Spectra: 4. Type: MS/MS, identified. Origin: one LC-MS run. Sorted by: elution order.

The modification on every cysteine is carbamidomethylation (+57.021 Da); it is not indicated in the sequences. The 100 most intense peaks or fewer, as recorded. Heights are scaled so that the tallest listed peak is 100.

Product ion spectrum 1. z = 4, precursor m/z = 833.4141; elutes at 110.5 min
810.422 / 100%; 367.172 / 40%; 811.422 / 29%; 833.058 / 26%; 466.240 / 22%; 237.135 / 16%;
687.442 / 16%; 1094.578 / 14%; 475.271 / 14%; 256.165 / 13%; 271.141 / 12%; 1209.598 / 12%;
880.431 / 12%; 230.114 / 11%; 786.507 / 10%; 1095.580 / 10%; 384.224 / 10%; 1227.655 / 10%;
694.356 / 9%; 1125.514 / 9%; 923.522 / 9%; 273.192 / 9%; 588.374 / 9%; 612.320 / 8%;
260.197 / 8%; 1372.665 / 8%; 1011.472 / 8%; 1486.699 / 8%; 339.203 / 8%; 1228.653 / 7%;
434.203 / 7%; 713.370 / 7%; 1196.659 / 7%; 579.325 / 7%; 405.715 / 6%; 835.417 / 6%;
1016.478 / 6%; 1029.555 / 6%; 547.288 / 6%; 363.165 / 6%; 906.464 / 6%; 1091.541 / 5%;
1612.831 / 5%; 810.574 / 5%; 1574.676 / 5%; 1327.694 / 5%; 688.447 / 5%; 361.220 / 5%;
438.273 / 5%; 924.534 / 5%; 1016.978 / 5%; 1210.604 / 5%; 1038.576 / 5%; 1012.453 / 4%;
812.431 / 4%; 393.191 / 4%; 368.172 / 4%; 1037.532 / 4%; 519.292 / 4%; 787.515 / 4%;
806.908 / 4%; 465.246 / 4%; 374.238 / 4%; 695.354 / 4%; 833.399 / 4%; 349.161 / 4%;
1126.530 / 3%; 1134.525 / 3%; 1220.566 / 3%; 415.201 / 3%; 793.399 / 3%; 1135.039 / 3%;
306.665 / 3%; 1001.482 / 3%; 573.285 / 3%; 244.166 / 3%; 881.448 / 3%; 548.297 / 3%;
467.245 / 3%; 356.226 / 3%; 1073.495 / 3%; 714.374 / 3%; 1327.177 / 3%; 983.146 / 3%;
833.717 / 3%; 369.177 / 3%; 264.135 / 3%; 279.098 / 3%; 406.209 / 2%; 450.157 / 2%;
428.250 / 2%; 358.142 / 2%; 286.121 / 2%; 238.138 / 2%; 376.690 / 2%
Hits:
1) IAAQYMTGQHRPDFTPGMMTGDHVVITNIK via the M+1 peak [strong]
Peak identities: 687.442 y6+, 256.165 b3+, 786.507 y7+, 384.224 b4+, 588.374 y5+, 260.197 y2+, 1196.659 y11+, 547.288 b5+, 1612.831 y15+, 688.447 y6+ isotope, 1038.576 y9+, 519.292 a5+, 787.515 y7+ isotope, 806.908 y15++, 374.238 y3+, 573.285 b15+++, 356.226 y3-H2O+

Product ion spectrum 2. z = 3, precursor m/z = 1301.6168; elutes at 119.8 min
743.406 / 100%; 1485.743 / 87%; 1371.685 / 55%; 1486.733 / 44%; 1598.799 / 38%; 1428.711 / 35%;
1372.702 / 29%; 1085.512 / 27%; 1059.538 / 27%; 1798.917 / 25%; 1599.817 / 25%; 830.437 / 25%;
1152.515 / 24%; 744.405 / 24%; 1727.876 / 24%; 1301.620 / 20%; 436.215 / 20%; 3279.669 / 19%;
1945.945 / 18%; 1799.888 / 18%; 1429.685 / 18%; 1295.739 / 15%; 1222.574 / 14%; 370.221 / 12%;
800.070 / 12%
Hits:
1) RAAAMGAQQEAHFEQQAMFAELGGPGGTGATSPPLSSSR via the M+1 peak [strong]
Peak identities: 743.406 y7+, 1485.743 y17+, 1371.685 y15+, 1598.799 y18+, 1428.711 y16+, 1085.512 b11+, 1059.538 y11+, 1798.917 y20+, 830.437 y8+, 1152.515 b21++, 744.405 y7+ isotope, 1727.876 y19+, 436.215 y4+, 1945.945 y21+, 1222.574 b12+, 370.221 b4+

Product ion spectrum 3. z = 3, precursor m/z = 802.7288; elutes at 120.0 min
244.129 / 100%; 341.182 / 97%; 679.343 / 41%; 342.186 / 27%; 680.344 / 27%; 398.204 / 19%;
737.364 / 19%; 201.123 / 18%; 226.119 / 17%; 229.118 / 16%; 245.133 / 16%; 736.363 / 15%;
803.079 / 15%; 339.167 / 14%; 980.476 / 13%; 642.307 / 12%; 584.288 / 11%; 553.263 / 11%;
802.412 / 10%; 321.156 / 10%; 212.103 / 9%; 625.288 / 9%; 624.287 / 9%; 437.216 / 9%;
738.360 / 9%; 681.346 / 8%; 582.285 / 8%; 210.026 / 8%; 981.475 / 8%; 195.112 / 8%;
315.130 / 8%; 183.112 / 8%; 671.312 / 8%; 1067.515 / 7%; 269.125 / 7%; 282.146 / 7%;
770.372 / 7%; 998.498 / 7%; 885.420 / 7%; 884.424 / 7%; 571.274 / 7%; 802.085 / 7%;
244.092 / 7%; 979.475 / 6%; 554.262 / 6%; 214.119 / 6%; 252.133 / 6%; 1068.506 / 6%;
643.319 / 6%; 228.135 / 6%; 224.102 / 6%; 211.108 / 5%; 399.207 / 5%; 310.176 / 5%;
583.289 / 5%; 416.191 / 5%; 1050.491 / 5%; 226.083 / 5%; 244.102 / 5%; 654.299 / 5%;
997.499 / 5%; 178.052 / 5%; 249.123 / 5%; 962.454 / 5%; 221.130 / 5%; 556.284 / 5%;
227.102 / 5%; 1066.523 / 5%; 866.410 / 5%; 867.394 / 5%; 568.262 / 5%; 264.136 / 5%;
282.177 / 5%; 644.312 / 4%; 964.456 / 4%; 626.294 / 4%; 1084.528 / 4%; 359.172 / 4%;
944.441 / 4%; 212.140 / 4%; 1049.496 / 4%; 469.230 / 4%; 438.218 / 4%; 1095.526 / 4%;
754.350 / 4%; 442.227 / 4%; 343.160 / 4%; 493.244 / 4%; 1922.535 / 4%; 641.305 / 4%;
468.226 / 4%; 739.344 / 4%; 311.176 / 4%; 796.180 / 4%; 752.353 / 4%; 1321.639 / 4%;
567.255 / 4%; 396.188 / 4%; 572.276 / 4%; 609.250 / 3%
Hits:
1) EVVNEAQNLSPAGPNFGPPSGPPQ via the M+3 peak [strong]
2) EVVNEAQNLSPAGPN[+0.9840]FGPPSGPPQ via the M+2 peak [very weak]
A deamidated peptide is hard to tell from a heavier isotope of the unmodified one.
Peak identities for the first candidate: 244.129 y2+, 341.182 y3+, 679.343 y7+, 342.186 y3+ isotope, 680.344 y7+ isotope, 398.204 y4+, 737.364 y8+ isotope, 201.123 a2+, 226.119 y2-H2O+, 229.118 b2+, 245.133 y2+ isotope, 736.363 y8+, 339.167 internal GPPS, 980.476 b9-NH3+, 642.307 b6+, 584.288 internal PAGPNF, 553.263 b5-H2O+, 212.103 internal PN, 625.288 b6-NH3+, 437.216 internal PAGPN, 681.346 y7+ 2nd isotope, 582.285 y6+, 981.475 b9-NH3+ isotope, 195.112 internal PP, 315.130 internal NEA, 1067.515 b10-NH3+, 269.125 internal GPN, 282.146 internal PPS, 770.372 b7+, 998.498 b9+ isotope, 885.420 b8+ isotope, 884.424 b8+, 571.274 b5+, 244.092 internal NE, 979.475 b9-H2O+, 554.262 b5-H2O+ isotope, 214.119 internal VN, 252.133 internal GPP, 228.135 internal NL, 211.108 b2-H2O+, 399.207 y4+ isotope, 310.176 b3-H2O+, 583.289 y6+ isotope, 416.191 internal GPNF, 226.083 internal NE-H2O, 997.499 b9+, 227.102 y2-NH3+, 1066.523 b10-H2O+, 866.410 b8-H2O+, 867.394 b8-NH3+, 264.136 internal PPS-H2O, 626.294 b6-NH3+ isotope, 1084.528 b10+, 359.172 internal PNF, 438.218 internal PAGPN isotope, 442.227 b4+, 343.160 internal VNE, 752.353 b7-H2O+, 572.276 b5+ isotope

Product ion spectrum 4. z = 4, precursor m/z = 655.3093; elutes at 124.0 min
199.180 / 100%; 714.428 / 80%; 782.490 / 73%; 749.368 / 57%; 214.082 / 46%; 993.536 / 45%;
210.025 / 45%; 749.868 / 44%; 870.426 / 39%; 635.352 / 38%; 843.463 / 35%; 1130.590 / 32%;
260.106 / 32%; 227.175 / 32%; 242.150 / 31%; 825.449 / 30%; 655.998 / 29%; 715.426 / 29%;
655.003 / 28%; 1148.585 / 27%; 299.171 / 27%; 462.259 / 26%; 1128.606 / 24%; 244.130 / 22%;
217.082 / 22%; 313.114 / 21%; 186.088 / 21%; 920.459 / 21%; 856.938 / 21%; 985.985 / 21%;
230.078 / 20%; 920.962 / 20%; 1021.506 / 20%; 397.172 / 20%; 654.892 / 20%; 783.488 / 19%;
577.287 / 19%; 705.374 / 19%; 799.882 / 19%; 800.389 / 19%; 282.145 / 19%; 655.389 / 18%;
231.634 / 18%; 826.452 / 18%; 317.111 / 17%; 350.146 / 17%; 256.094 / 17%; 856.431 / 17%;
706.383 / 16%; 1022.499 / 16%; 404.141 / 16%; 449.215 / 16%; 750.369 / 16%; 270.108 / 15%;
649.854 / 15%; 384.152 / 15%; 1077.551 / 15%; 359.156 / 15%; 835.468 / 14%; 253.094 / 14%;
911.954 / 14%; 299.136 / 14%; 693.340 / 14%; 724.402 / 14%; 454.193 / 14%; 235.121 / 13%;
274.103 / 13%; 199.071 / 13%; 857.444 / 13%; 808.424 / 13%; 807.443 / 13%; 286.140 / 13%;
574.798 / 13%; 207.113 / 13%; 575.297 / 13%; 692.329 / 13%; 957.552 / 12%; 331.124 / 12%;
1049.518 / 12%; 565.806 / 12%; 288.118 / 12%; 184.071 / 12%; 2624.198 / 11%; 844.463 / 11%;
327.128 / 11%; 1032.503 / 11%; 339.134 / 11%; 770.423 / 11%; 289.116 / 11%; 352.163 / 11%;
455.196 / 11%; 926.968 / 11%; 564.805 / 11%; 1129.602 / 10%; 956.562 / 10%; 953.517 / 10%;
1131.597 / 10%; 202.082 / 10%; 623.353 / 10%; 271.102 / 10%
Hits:
1) SSGGDTAAMQLTPHDVPFLDDMRR via the M+1 peak [very strong]
Peak identities: 749.368 y12++, 214.082 b3-H2O+, 749.868 y12++ isotope, 1148.585 y9+, 462.259 y3+, 244.130 internal TAA, 920.459 y15++, 856.938 y14++ isotope, 985.985 y16++, 230.078 internal GGD, 920.962 y15++ isotope, 1021.506 y17++, 577.287 y4+, 799.882 y13++, 800.389 y13++ isotope, 231.634 y3++, 317.111 internal SGGD, 350.146 internal PHD, 256.094 internal GDT-H2O, 856.431 y14++, 404.141 b5+, 449.215 internal PHDV, 750.369 y12++ 2nd isotope, 270.108 internal DTA-H2O, 359.156 internal DTAA, 911.954 y15-NH3++, 274.103 internal GDT, 857.444 y14++ 2nd isotope, 574.798 y9++, 575.297 y9++ isotope, 692.329 y11-NH3++, 331.124 internal GGDT, 1049.518 y8+, 288.118 internal DTA, 184.071 internal SGG-H2O, 1032.503 y8-NH3+, 289.116 b4+, 352.163 internal HDV, 202.082 internal SGG, 271.102 b4-H2O+

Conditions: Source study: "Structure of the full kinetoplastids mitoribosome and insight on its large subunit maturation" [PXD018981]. The study covers Leishmania tarentolae and Trypanosoma cruzi cruzi. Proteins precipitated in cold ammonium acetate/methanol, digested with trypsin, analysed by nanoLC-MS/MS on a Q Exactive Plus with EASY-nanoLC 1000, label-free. Digestion protease: trypsin. Peptides were fragmented with HCD.